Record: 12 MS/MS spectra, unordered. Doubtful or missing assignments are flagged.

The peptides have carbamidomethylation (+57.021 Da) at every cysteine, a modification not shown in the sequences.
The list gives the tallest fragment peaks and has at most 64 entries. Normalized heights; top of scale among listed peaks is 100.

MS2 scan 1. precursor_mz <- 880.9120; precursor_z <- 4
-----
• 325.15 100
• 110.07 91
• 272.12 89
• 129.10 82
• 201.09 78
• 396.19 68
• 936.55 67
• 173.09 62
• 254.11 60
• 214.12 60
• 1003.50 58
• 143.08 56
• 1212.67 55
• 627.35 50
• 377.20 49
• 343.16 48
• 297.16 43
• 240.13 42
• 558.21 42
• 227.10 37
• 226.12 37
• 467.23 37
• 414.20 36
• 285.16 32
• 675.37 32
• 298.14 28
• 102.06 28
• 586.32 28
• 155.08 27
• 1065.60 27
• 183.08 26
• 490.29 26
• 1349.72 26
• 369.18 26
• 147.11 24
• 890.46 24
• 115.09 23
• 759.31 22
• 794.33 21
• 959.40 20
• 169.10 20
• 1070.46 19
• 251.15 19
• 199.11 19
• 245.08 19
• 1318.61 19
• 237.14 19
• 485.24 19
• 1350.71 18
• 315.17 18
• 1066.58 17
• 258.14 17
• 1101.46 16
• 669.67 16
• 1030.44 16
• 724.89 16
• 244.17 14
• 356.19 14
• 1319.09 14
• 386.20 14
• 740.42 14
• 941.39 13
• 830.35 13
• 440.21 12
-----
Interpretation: EAAAAAAAEKGEEDEAPESEDVHFEPVIHLTEK selected as M+1
Estimated probability: 0.99
Not ruled out: none in contention
From protein: Ran-specific GTPase-activating protein 1 (NCU00443, U9W553)
Organism: Neurospora crassa
Peak assignments: y1 (147.11) | y3 (377.20) | y4 (490.29) | y5 (627.35) | y6 (740.42) | y8 (936.55) | y9 (1065.60) | y10 (1212.67) | y11 (1349.72) | y11++ (675.37) | y12++ (724.89) | y15++ (890.46) | y17++ (1003.50) | y23++ (1318.61) | b2 (201.09) | b3 (272.12) | b4 (343.16) | b5 (414.20) | b6 (485.24) | y1-H2O (129.10) | y2-H2O (258.14) | y4-NH3++ (237.14) | b2-H2O (183.08) | b3-H2O (254.11) | b4-H2O (325.15) | b5-H2O (396.19) | b6-H2O (467.23) | a1 (102.06) | a2 (173.09) | a4 (315.17) | a5 (386.20) | internal AA-CO (115.09) | internal AA (143.08) | internal AP (169.10) | internal PE-CO (199.11) | internal AAA (214.12) | internal PE (227.10) | internal ED (245.08) | internal IH (251.15) | internal AAAA (285.16) | internal EAP (298.14) | internal PESED (558.21) | Imm-H (110.07)

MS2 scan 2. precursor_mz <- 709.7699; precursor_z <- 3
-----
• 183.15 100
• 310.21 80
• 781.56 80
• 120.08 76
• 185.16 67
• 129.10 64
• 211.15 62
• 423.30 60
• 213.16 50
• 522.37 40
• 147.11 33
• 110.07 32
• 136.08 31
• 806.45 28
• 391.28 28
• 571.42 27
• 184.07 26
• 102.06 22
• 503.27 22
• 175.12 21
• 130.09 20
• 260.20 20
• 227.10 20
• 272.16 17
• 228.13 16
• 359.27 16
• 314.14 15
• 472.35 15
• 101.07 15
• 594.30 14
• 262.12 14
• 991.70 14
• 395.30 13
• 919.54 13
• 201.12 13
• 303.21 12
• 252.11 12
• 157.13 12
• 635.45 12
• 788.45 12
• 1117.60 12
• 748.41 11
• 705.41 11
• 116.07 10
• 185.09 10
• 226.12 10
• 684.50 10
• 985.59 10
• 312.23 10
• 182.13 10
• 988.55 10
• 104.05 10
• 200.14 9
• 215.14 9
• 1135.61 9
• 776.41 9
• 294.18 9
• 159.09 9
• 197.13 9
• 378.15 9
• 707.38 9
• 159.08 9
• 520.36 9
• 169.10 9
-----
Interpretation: IVLQHNTLSEPIPIVIVLK selected as M+1
Estimated probability: 0.99
Not ruled out: none in contention
From protein: DNA-directed RNA polymerase subunit beta (NCU01772, Q1K5Q5)
Organism: Neurospora crassa
Peak assignments: y1 (147.11) | y2 (260.20) | y3 (359.27) | y4 (472.35) | y5 (571.42) | y6 (684.50) | y7 (781.56) | y7++ (391.28) | y9 (991.70) | b2 (213.16) | b6 (705.41) | b7 (806.45) | b8 (919.54) | b10 (1135.61) | y1-H2O (129.10) | y1-NH3 (130.09) | b7-H2O (788.45) | b9-H2O (988.55) | b10-H2O (1117.60) | a2 (185.16) | internal PIV (310.21) | internal VIV (312.23) | internal SEP (314.14) | internal IPIV (423.30) | internal PIVIV (522.37) | internal PIVIVL (635.45) | Imm-Q (101.07) | Imm-E (102.06) | Imm-H (110.07)

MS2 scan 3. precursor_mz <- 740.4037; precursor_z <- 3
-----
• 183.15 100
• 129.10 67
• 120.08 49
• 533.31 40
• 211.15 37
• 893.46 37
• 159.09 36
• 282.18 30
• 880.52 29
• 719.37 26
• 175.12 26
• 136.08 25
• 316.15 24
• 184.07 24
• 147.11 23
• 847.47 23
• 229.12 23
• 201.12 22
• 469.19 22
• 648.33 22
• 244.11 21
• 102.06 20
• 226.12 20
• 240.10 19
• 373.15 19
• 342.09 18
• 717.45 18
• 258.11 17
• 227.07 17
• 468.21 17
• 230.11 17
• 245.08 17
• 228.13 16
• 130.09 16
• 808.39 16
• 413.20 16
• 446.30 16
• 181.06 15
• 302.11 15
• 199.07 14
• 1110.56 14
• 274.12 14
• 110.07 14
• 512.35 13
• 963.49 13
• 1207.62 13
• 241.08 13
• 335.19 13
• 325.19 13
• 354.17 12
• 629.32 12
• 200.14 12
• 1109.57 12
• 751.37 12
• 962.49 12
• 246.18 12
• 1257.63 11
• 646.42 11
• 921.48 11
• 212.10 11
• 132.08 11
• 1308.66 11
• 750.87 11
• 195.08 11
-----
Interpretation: PISDLLASITGEKPSSSSISTK selected as M+1
Estimated probability: 0.90
Not ruled out: none in contention
From protein: SPT2-domain-containing protein (NCU00980, Q7SGE2)
Organism: Neurospora crassa
Peak assignments: y1 (147.11) | y3 (335.19) | y9 (893.46) | y12 (1207.62) | y13 (1308.66) | b2 (211.15) | b4 (413.20) | y1-H2O (129.10) | y1-NH3 (130.09) | a2 (183.15) | internal ISD (316.15) | Imm-E (102.06)

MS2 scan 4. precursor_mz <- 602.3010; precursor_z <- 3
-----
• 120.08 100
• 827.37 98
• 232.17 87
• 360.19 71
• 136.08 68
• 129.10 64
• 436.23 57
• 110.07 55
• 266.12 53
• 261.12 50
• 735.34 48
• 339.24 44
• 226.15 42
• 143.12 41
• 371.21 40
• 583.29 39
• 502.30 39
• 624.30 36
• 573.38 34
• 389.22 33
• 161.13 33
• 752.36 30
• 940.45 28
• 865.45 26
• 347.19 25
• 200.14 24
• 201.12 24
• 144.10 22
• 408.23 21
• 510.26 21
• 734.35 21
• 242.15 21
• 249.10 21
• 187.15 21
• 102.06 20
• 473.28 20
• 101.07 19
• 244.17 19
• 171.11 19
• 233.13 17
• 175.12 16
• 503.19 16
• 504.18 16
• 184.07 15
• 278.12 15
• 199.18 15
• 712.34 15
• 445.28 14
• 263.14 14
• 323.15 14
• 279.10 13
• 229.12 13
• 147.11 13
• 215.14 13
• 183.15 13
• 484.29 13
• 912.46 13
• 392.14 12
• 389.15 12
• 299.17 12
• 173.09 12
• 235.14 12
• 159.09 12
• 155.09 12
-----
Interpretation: no peptide assigned

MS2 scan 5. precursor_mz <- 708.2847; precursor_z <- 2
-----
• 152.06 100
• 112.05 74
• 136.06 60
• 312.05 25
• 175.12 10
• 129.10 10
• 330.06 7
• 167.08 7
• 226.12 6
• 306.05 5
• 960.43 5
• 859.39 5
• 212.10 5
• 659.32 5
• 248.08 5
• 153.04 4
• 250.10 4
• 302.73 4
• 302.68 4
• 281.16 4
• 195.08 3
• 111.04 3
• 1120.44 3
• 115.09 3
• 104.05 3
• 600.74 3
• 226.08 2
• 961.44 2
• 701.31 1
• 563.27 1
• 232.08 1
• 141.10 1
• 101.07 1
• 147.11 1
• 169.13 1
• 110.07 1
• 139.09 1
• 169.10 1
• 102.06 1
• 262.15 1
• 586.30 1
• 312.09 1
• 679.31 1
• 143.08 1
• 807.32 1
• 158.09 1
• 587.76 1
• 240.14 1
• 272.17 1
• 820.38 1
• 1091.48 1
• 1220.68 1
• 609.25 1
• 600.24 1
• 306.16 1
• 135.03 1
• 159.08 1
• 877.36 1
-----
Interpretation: AAT[+79.9663]MTGTGMNHSR selected as M+1
Estimated probability: 0.90
Not ruled out: none in contention
From protein: Uncharacterized protein (NCU01487, Q7RXU5)
Organism: Neurospora crassa
Peak assignments: y1 (175.12) | y2 (262.15) | y6 (701.31) | y8 (859.39) | y9 (960.43) | y10 (1091.48) | b2 (143.08) | y1-NH3 (158.09) | y11-H3PO4++ (587.76) | b3-H3PO4 (226.12) | a2 (115.09) | Imm-M (104.05) | Imm-H (110.07)

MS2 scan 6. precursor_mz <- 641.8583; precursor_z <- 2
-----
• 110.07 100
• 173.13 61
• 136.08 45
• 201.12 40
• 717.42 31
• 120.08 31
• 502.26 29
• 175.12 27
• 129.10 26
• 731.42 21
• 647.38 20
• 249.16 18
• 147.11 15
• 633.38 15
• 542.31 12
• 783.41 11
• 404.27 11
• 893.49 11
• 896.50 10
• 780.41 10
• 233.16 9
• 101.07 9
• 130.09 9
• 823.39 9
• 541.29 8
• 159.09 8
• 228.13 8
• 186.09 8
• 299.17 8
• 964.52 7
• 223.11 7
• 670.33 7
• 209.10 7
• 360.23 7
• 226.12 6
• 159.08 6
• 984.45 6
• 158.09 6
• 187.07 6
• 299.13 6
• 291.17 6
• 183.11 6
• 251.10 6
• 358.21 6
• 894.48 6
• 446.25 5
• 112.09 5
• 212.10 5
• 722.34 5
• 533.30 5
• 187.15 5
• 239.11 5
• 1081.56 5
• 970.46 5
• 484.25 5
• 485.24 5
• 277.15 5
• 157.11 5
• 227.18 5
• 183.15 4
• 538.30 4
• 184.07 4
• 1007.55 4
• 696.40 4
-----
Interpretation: SLGQILEHAGTR selected as M+1
Estimated probability: 0.90
Not ruled out: none in contention
From protein: GPI transamidase component GPI16 (gpit-1, Q7S616)
Organism: Neurospora crassa
Peak assignments: y1 (175.12) | y5 (541.29) | y6 (670.33) | y7 (783.41) | y8 (896.50) | b2 (201.12) | y1-H2O (157.11) | y1-NH3 (158.09) | b2-H2O (183.11) | a2 (173.13) | internal LGQ (299.17) | Imm-Q (101.07) | Imm-H (110.07) | Imm-R-NH3 (112.09)

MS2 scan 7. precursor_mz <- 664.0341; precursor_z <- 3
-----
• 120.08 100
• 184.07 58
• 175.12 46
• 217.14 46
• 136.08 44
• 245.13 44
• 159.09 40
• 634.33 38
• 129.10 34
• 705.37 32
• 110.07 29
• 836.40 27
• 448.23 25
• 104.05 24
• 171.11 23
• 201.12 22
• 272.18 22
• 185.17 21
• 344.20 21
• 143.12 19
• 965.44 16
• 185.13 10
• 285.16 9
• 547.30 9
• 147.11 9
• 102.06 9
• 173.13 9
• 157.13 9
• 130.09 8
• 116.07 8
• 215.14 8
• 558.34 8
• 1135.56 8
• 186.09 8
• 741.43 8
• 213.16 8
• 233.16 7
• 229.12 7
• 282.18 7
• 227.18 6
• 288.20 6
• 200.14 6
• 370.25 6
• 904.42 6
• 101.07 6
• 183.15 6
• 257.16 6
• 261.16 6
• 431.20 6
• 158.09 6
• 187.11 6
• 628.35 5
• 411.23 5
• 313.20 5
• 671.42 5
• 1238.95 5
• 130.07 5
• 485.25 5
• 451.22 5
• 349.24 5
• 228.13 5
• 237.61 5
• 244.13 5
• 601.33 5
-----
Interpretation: MLVIGGGIIGLEMASVWSR selected as M+1
Estimated probability: 0.90
Not ruled out: none in contention
From protein: Dihydrolipoyl dehydrogenase (NCU02407, Q7S477)
Organism: Neurospora crassa
Peak assignments: y1 (175.12) | y3 (448.23) | y4 (547.30) | y5 (634.33) | y6 (705.37) | y7 (836.40) | y8 (965.44) | y10 (1135.56) | b2 (245.13) | b3 (344.20) | b7 (628.35) | b8 (741.43) | y1-NH3 (158.09) | y3-NH3 (431.20) | a2 (217.14) | internal IGG (228.13) | internal IGGG (285.16) | Imm-E (102.06) | Imm-M (104.05) | Imm-W (159.09)

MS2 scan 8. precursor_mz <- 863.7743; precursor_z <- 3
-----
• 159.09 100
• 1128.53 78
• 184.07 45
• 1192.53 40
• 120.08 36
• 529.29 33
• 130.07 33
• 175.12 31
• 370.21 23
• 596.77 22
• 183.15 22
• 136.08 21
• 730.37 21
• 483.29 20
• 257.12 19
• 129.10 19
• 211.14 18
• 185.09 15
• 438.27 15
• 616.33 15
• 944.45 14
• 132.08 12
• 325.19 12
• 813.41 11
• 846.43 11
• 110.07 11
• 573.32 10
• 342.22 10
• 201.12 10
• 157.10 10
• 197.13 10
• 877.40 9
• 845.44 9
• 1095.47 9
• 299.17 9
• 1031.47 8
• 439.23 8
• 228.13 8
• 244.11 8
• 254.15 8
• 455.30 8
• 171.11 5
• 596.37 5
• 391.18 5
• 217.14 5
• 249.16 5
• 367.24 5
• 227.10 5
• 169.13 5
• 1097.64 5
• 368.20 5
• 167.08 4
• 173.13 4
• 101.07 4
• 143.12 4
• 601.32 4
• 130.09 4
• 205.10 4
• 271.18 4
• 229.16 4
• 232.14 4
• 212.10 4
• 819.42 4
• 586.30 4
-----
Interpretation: LGGAAILSPIFGWLPSMM[+15.9949]NSPAWR selected as M+1
Estimated probability: 0.95
Not ruled out: LGGAAILSPIFGWLPSM[+15.9949]MNSPAWR selected as M+1 (0.05)
Localization is not certain.
From protein: Importin subunit beta-3 (NCU02357, Q7S4W9)
Organism: Neurospora crassa
Peak assignments under the best match: y1 (175.12) | y4 (529.29) | y5 (616.33) | y6 (730.37) | y7 (877.40) | y9 (1095.47) | y10 (1192.53) | y10++ (596.77) | b2 (171.11) | b3 (228.13) | b4 (299.17) | b5 (370.21) | b6 (483.29) | b7 (596.37) | b12 (1097.64) | y7-CH4SO (813.41) | y9-CH4SO (1031.47) | y10-CH4SO (1128.53) | y16-H2O++ (944.45) | a2 (143.12) | a4 (271.18) | a5 (342.22) | a6 (455.30) | internal SP-CO (157.10) | internal SP-H2O (167.08) | internal LS-CO (173.13) | internal PI-CO (183.15) | internal SP (185.09) | internal LS (201.12) | internal FG (205.10) | internal PI (211.14) | internal GW (244.11) | internal GGAA (257.12) | internal FGW (391.18) | internal PIFGW (601.32) | Imm-F (120.08) | Imm-W (159.09)

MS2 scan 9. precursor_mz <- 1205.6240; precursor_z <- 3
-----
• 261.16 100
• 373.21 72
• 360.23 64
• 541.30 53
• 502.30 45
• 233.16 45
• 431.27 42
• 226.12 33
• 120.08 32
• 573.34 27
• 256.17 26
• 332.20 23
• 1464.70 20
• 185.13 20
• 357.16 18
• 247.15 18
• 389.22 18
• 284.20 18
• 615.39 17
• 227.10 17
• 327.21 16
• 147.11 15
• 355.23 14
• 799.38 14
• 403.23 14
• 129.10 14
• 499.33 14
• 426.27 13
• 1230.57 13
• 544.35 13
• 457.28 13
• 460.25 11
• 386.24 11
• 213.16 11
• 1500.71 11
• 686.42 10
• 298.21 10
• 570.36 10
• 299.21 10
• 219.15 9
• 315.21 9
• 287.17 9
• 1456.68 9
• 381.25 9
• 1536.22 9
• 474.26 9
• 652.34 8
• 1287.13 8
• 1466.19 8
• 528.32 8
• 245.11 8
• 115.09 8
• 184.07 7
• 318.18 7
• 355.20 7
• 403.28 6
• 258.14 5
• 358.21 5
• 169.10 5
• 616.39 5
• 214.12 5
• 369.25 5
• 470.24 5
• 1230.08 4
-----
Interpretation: IFVLAAAPQMLGMTLAAANRPITN[+0.9840]FSDEEPAPEK
Estimated probability: 0.30
Not ruled out: IFVLAAAPQMLGMTLAAAN[+0.9840]RPITNFSDEEPAPEK (0.25); IFVLAAAPQMLGMTLAAANRPITNFSDEEPAPEK selected as M+1 (0.25); something unlisted (0.20)
Peak assignments under the best match: y1 (147.11) | y3 (373.21) | y5 (541.30) | y7 (799.38) | y23++ (1230.57) | y24++ (1287.13) | y28++ (1500.71) | y29++ (1536.22) | b2 (261.16) | b3 (360.23) | b5 (544.35) | b6 (615.39) | b7 (686.42) | y1-H2O (129.10) | y2-H2O (258.14) | y3-H2O (355.20) | y6-H2O (652.34) | y27-NH3++ (1456.68) | a2 (233.16) | internal AP (169.10) | internal LA (185.13) | internal VL (213.16) | internal AAA (214.12) | internal FV-CO (219.15) | internal PQ (226.12) | internal EP (227.10) | internal FV (247.15) | internal LAA (256.17) | internal VLA (284.20) | internal VLAA (355.23) | internal PQM (357.16) | internal FVLA (431.27) | internal PQML (470.24) | Imm-F (120.08)

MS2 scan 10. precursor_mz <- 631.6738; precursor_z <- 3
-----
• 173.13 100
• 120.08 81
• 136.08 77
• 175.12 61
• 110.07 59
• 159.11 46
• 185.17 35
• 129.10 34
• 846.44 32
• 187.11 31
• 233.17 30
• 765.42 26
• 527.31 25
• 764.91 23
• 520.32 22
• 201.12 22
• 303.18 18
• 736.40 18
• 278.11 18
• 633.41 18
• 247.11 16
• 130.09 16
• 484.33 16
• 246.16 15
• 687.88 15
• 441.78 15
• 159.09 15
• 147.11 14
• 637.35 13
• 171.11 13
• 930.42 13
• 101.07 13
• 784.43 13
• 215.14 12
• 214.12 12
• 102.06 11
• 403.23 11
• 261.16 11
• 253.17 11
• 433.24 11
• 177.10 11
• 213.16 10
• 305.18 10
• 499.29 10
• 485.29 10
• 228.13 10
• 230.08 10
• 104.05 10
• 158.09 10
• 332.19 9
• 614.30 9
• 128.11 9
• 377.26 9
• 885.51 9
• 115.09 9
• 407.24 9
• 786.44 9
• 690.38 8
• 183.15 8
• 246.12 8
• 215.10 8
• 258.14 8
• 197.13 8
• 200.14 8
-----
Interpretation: SIYGPTFEDEIRPVLR selected as M+1
Estimated probability: 0.99
Not ruled out: none in contention
From protein: Peptidyl-prolyl cis-trans isomerase-like 3 (cyp-10, Q6MWS8)
Organism: Neurospora crassa
Peak assignments: y1 (175.12) | y4 (484.33) | y6++ (377.26) | y7++ (441.78) | y8++ (499.29) | y10++ (637.35) | y11++ (687.88) | y12++ (736.40) | y13++ (764.91) | y14++ (846.44) | b2 (201.12) | y1-NH3 (158.09) | a2 (173.13) | Imm-E (102.06) | Imm-F (120.08) | Imm-Y (136.08) | y13++ isotope (765.42)

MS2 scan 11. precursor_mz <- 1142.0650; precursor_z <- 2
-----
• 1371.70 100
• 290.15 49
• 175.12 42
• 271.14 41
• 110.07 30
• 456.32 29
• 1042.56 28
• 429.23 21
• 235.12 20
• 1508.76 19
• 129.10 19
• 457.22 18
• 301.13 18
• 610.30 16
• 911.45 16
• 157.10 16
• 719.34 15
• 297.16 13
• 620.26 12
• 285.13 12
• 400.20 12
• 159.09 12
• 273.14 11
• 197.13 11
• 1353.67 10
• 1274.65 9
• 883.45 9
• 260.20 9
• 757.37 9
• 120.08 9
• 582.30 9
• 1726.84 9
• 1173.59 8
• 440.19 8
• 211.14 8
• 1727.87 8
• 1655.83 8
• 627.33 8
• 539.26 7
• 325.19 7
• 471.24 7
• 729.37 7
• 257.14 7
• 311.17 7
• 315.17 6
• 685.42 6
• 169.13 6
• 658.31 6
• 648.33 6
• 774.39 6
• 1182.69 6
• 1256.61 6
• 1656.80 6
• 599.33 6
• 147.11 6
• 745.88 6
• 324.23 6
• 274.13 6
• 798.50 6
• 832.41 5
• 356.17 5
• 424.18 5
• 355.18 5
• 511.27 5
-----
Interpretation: GVNWVAFHPTMPLIVSAGDDR selected as M+1
Estimated probability: 0.99
Not ruled out: none in contention
From protein: Coatomer subunit alpha (NCU10066, Q7S028)
Organism: Neurospora crassa
Peak assignments: y1 (175.12) | y2 (290.15) | y6 (620.26) | y7 (719.34) | y8 (832.41) | y10 (1042.56) | y11 (1173.59) | y12 (1274.65) | y13 (1371.70) | y14 (1508.76) | y15 (1655.83) | y16 (1726.84) | b2 (157.10) | b3 (271.14) | b4 (457.22) | b6 (627.33) | b7 (774.39) | b8 (911.45) | y12-H2O (1256.61) | y13-H2O (1353.67) | y14-H2O++ (745.88) | b4-NH3 (440.19) | b5-NH3 (539.26) | b6-NH3 (610.30) | b7-NH3 (757.37) | a2 (129.10) | a4 (429.23) | a6 (599.33) | a8 (883.45) | internal PL (211.14) | internal HP (235.12) | internal FH-CO (257.14) | internal FH (285.13) | internal NW (301.13) | internal VSAG (315.17) | internal PLI (324.23) | internal AFH (356.17) | internal VNW (400.20) | internal NWVA (471.24) | Imm-H (110.07) | Imm-F (120.08) | Imm-W (159.09)

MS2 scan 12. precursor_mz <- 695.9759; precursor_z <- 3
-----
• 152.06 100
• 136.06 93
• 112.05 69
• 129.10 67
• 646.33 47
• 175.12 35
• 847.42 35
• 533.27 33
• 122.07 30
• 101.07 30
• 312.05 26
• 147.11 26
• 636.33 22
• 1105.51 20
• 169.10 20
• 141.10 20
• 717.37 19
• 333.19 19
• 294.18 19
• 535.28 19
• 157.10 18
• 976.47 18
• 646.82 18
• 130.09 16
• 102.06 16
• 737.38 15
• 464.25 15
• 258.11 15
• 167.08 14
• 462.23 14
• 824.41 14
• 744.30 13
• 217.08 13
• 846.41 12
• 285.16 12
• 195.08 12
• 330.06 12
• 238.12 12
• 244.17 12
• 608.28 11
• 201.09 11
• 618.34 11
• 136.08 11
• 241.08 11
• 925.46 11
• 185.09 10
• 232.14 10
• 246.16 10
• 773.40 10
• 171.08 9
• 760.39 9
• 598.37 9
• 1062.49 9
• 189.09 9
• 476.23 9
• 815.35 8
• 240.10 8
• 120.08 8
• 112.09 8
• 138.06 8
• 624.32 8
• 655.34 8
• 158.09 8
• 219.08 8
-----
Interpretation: RSYS[+79.9663]GLAETDTSTTATSTR selected as M+1
Estimated probability: 0.55
Not ruled out: RS[+79.9663]YSGLAETDTSTTATSTR selected as M+1 (0.40)
Localization is not certain.
From protein: Ubiquitin carboxyl-terminal hydrolase (NCU04014, Q1K614)
Organism: Neurospora crassa
Peak assignments under the best match: y1 (175.12) | y4 (464.25) | y5 (535.28) | y6 (636.33) | y7 (737.38) | y8 (824.41) | y9 (925.46) | b6 (744.30) | b7 (815.35) | y1-NH3 (158.09) | b4-H3PO4 (476.23) | b6-H3PO4 (646.33) | b7-H3PO4 (717.37) | b8-H3PO4 (846.41) | b10-H3PO4 (1062.49) | Imm-E (102.06) | Imm-R-NH3 (112.09) | Imm-Y (136.08)

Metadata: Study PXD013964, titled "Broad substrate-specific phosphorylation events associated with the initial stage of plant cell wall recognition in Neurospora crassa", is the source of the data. Species: Neurospora crassa. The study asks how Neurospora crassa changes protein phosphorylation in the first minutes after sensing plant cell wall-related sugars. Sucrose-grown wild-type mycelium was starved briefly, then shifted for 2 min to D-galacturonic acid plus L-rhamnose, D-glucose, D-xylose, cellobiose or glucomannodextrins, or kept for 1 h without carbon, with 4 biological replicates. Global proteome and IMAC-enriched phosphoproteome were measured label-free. The sample was digested using trypsin. The measurements were made on Q Exactive.